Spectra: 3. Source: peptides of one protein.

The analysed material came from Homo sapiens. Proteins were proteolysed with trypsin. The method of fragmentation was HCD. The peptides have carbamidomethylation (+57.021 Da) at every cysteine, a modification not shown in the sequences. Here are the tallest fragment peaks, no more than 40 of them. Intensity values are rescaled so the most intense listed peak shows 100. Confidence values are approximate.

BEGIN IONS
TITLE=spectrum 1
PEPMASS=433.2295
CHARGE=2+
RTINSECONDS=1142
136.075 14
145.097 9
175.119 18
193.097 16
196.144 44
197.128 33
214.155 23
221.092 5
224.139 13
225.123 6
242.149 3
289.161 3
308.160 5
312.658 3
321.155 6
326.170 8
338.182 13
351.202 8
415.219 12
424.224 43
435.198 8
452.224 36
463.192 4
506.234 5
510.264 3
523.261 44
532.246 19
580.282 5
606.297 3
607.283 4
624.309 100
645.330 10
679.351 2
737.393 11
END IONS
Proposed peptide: QLTANYR
Est. probability: 0.99
Matched peaks: y1 = 175.119; y2 = 338.182; y3 = 452.224; y4 = 523.261; y5 = 624.309; y5++ = 312.658; y6 = 737.393; b2 = 242.149; y2-NH3 = 321.155; y3-NH3 = 435.198; y4-NH3 = 506.234; y5-H2O = 606.297; y5-NH3 = 607.283; b2-H2O = 224.139; b2-NH3 = 225.123; b3-NH3 = 326.170; b5-H2O = 510.264; a2 = 214.155; prec-H2O++ = 424.224; immonium Y = 136.075

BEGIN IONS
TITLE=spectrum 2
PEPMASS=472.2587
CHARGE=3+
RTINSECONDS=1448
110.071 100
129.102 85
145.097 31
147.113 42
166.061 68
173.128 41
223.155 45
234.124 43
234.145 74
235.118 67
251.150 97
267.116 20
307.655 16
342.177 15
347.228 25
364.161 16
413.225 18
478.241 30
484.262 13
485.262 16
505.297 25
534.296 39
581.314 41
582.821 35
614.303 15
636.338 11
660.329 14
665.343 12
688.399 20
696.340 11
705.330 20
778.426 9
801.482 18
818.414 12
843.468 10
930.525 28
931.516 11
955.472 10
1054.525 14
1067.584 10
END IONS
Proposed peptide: LHPHELNNLLSK
Est. probability: 0.99
Matched peaks: y1 = 147.113; y2 = 234.145; y3 = 347.228; y6 = 688.399; y7 = 801.482; y8 = 930.525; y9 = 1067.584; y9++ = 534.296; y10++ = 582.821; b2 = 251.150; b4 = 485.262; b5 = 614.303; b5++ = 307.655; b8 = 955.472; b8++ = 478.241; y1-H2O = 129.102; a2 = 223.155; HP internal = 235.118; LNN internal = 342.177; PHE internal = 364.161; PHELNN internal = 705.330; immonium H = 110.071

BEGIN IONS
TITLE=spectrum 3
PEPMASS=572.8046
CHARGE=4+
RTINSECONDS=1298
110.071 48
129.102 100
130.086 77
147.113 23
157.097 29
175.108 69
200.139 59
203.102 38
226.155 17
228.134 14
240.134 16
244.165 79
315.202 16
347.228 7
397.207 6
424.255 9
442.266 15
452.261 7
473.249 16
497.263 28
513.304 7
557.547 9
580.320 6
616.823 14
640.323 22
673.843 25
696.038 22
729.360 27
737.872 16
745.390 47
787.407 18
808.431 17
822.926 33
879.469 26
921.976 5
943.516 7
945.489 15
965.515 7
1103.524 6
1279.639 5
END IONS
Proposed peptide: TTAEKLAVQNSSLHDIQHAPK
Est. probability: 0.99
Matched peaks: y1 = 147.113; y2 = 244.165; y3 = 315.202; y4 = 452.261; y5 = 580.320; y7 = 808.431; y8 = 945.489; y8++ = 473.249; y11++ = 616.823; y12++ = 673.843; y13++ = 737.872; y14++ = 787.407; y15++ = 822.926; y16++ = 879.469; y17++ = 943.516; y19+++ = 696.038; b2 = 203.102; y1-H2O = 129.102; y1-NH3 = 130.086; y2-H2O = 226.155; y13-NH3++ = 729.360; a2 = 175.108; VQ-CO internal = 200.139; VQ internal = 228.134; AEKL internal = 442.266; immonium H = 110.071

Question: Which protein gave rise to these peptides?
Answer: TATA-binding protein-associated factor 172 (BTAF1, O14981).